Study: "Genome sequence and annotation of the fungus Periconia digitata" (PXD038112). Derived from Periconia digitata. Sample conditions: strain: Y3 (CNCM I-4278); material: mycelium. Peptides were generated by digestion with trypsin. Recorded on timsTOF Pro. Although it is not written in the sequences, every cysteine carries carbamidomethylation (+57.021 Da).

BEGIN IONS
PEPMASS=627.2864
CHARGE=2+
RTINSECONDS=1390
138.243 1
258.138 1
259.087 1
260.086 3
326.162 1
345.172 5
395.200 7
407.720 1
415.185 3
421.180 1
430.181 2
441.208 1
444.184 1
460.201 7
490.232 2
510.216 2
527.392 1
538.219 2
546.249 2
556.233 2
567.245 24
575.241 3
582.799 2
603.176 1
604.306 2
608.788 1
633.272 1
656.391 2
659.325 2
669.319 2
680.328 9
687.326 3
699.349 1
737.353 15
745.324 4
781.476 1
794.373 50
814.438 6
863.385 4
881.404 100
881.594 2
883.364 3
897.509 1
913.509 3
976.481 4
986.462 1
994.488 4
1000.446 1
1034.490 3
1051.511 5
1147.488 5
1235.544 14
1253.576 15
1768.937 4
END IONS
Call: DSGLSGGLGDYGR, 0.99
Modified residues: none
Elemental formula: C51H80N16O21
Error: -8.1 ppm
Backbone bonds with an ion: 8 of 12
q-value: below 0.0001
Source protein: RNA polymerase II degradation factor 1 (PDIGIT_LOCUS13445, A0A9W4UQK3)
Species: Periconia digitata
Order not fixed by the main ion series: D1-S2, G9-D10, Y11-R13
Annotation: {"b3": 260.086, "internal SGLS": 345.172, "y3": 395.200, "y9++": 441.208, "b5": 460.201, "b7-H2O": 556.233, "y5": 567.245, "b8-H2O": 669.319, "y6": 680.328, "b8": 687.326, "y7": 737.353, "y8": 794.373, "y9": 881.404, "y10-H2O": 976.481, "y10": 994.488, "y11-NH3": 1034.490, "y11": 1051.511}